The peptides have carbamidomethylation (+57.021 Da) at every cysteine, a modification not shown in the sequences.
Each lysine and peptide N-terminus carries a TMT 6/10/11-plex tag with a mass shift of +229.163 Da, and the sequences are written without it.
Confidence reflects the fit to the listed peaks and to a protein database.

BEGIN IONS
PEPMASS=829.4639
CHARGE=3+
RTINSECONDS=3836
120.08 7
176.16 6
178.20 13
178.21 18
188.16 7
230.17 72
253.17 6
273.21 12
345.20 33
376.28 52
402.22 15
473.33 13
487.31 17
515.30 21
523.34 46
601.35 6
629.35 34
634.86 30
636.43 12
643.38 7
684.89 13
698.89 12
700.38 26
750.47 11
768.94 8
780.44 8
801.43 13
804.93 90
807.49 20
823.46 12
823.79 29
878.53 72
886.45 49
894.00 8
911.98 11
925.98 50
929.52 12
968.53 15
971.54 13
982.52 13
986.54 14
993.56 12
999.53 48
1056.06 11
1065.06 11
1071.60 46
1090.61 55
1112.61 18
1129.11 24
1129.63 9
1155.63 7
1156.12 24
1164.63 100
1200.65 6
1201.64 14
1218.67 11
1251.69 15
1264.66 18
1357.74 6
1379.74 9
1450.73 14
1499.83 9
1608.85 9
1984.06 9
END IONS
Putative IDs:
1) DGLNAEGLLRQPDAGNIFK, 99%
PTMs: only the fixed ones
Formula: C104[13C]8H182N28[15N]2O33
Theoretical neutral mass: 2485.3695 Da
Mass error: +0.2 ppm
Intensity explained: 73%
Bonds covered: 17 of 18
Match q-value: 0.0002
Source protein: Regucalcin (Rgn, Q64374)
Taxon: Mus musculus
Order not fixed by the main ion series: E6-G7
Explained peaks:
120.08 Imm-F
230.17 cleaved tag
345.20 b1+
376.28 y1+
402.22 b2+
487.31 a3+
515.30 b3+
523.34 y2+
601.35 a4+
629.35 b4+
634.86 b10++
636.43 y3+
698.89 b11++
700.38 b5+
750.47 y4+
804.93 b13++
807.49 y5+
823.46 parent-H2O+++
823.79 parent-NH3+++
878.53 y6+
886.45 b7+
894.00 y14++
925.98 b16++
929.52 y15++
971.54 a8+
982.52 b17++
986.54 y16++
993.56 y7+
999.53 b8+
1056.06 b18++
1071.60 y18++
1090.61 y8+
1112.61 b9+
1200.65 y9-H2O+
1201.64 y9-NH3+
1218.67 y9+
1251.69 b10-NH3+
1357.74 y10-NH3+
1379.74 b11-NH3+
1608.85 b13+

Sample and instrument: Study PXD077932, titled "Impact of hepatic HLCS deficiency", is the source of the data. Sample species: Mus musculus. Sample conditions: run type: fraction series; material: liver; genotype: Hlcs floxed; time: 24 h fasted; tmt mix: eGFP-injected control and iCre-injected Hlcs liver knockout; fraction: 6. Cleaved with trypsin. Acquired on Orbitrap Fusion Lumos with HCD.